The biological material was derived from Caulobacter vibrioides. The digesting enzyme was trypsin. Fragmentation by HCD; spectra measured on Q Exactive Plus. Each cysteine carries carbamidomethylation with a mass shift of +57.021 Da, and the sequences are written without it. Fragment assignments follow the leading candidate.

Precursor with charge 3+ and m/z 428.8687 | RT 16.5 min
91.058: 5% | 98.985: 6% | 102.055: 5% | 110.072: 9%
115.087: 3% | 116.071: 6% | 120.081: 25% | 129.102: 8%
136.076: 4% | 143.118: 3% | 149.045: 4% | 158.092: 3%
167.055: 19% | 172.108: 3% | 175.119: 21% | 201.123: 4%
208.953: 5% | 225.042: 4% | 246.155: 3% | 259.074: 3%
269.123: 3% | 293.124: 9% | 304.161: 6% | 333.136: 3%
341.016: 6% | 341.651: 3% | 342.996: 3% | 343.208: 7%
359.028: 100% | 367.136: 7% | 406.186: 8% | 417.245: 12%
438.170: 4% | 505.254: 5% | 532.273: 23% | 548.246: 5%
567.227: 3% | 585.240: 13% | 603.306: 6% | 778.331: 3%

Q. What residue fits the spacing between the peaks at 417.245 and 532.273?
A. It works out to 115.028, which fits aspartate (D) (residue mass 115.027).

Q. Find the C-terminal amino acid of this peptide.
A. Arginine, R.

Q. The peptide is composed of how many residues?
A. Its length is 11 residues.

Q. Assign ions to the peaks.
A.
y1	175.12
y2	304.16
y3	417.25
y4	532.27
y5	603.31
b5	585.24
b5++	293.12
b6++	341.65
y1-NH3	158.09
b5-H2O	567.23
b6-NH3++	333.14
HND internal	367.14
AHND internal	438.17
imm. E	102.06
imm. H	110.07
imm. F	120.08

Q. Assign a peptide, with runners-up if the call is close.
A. FAHNDPADLER (99%)

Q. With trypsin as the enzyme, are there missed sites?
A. No site was missed.

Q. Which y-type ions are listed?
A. y1, y2, y3, y4 and y5.

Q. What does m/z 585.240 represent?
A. m/z 585.240, ion b5, the first 5 residues (FAHND), charge 1+.